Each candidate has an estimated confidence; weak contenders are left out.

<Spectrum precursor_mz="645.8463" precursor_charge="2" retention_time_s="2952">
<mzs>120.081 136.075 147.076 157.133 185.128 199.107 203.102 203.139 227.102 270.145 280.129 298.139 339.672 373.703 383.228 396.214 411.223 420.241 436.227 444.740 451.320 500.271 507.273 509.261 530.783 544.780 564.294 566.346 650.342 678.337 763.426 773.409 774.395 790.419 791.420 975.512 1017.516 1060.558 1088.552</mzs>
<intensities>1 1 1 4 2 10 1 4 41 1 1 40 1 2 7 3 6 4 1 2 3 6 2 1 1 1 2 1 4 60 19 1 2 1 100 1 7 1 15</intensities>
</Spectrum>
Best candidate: (+304.21)-DSGNIPEAIA (confidence 0.99)
Molecular formula: C49[13C]7H92N12[15N]2O20; Mass error: -0.6 ppm; Intensity explained: 90%; Bond coverage: 7 of 9; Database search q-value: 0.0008; Source protein: UDP-N-acetylglucosamine--peptide N-acetylglucosaminyltransferase 110 kDa subunit (Ogt, Q8CGY8); Taxon: Mus musculus; Precursor neutral mass: 1289.678 Da; Cleavage: one end was not made by the enzyme; Order not shown by the fragments: P6-E7, I9-A10
Explained peaks:
m/z 185.128: y2-H2O
m/z 199.107: int(PE-CO)
m/z 203.139: y2
m/z 227.102: int(PE)
m/z 280.129: int(PEA-H2O)
m/z 298.139: int(PEA)
m/z 411.223: int(IPEA)
m/z 420.241: b1
m/z 500.271: y5
m/z 507.273: b2
m/z 564.294: b3
m/z 650.342: a4
m/z 678.337: b4
m/z 763.426: a5
m/z 773.409: b5-H2O
m/z 774.395: b5-NH3
m/z 791.420: b5
m/z 1017.516: b7
m/z 1060.558: a8
m/z 1088.552: b8

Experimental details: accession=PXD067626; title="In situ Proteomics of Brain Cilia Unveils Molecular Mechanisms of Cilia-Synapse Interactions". The sample comes from Mus musculus. Sample details: extract: streptavidin-enriched biotinylated proteins; fraction: fraction 1. Proteins were subjected to digestion with trypsin. Fragmentation | HCD.